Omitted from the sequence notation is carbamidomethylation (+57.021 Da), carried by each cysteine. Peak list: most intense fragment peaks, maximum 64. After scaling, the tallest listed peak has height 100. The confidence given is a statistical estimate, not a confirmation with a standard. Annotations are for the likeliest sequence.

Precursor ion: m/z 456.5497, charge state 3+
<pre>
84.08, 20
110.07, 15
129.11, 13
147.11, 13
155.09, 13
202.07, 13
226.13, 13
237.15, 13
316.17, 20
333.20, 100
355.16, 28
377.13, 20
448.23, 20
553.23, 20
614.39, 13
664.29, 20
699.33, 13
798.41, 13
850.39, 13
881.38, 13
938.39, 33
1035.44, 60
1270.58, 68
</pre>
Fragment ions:
- 147.11: y1 +K
- 333.20: y2 +W
- 448.23: y3 +D
- 699.33: y5 +HN
- 798.41: y6 +V
- 1270.58: y11
- 355.16: b4
- 1035.44: b10
- 316.17: y2-NH3
- 553.23: b6-NH3
- 110.07: immonium H
Best candidate: PGAEQSVHNDWK
Confidence in the match: 99%
Alternative assignments: nothing close
Modified residues: none
Elemental formula: C59H86N18O20
Theoretical neutral mass: 1366.6266 Da
Precursor error: +0.5 ppm
Matched intensity: 65%
Backbone bonds with an ion: 7 of 11
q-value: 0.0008
Organism: Escherichia coli
Observed mass: 1366.627 Da

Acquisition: Sample from Escherichia coli. The sample: extract: phosphopeptide enrichment. The digesting enzyme was trypsin. Recorded on TripleTOF 5600.